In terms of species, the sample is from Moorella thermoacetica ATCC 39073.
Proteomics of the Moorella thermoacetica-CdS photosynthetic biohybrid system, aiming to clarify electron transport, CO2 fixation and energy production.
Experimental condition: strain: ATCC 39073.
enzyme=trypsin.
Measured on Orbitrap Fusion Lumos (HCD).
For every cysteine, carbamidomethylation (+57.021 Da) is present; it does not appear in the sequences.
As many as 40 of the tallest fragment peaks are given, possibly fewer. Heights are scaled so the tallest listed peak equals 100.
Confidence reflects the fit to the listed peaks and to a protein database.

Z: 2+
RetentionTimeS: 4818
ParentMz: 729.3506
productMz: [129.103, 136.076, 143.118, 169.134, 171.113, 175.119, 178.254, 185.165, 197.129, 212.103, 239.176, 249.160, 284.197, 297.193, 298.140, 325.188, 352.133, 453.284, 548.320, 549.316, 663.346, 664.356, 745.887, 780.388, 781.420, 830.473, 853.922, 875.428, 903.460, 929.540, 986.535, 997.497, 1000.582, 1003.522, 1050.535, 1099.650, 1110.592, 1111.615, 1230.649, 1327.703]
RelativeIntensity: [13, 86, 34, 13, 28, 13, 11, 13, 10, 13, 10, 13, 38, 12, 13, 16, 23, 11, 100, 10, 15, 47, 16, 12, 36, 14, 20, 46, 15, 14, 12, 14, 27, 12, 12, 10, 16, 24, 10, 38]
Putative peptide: IAYDTMWLSTEK
How sure: tentative
Measured neutral mass: 1456.687 Da
What each peak is: 136.076 immonium Y, 129.103 y1-H2O